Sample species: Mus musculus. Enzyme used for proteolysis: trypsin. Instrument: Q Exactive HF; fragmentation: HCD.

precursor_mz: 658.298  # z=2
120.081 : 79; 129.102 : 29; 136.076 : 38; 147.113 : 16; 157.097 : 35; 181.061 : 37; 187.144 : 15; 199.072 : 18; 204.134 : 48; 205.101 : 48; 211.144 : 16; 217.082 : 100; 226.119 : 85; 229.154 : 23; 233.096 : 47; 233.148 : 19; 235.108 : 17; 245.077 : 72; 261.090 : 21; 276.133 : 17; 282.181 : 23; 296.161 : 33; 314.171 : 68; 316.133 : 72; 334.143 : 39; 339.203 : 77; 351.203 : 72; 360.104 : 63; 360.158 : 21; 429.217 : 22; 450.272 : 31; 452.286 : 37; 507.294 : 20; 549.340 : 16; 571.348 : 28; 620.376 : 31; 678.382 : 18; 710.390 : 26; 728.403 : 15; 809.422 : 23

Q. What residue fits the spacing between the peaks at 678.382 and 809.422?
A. A difference of 131.040 is observed; it matches methionine (M), residue mass 131.040.

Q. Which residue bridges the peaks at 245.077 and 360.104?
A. The gap comes to 115.027. The residue that fits is aspartate (D), residue mass 115.027.

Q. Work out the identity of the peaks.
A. 120.081 [imm. F] | 129.102 [y1-H2O] | 147.113 [y1] | 204.134 [y2] | 217.082 [a2] | 245.077 [b2] | 351.203 [y3] | 360.104 [b3] | 360.158 [int MEV] | 450.272 [y4] | 549.340 [y5] | 678.382 [y6] | 809.422 [y7]

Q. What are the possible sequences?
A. DEDFMEVVFGK
Conf.: 99%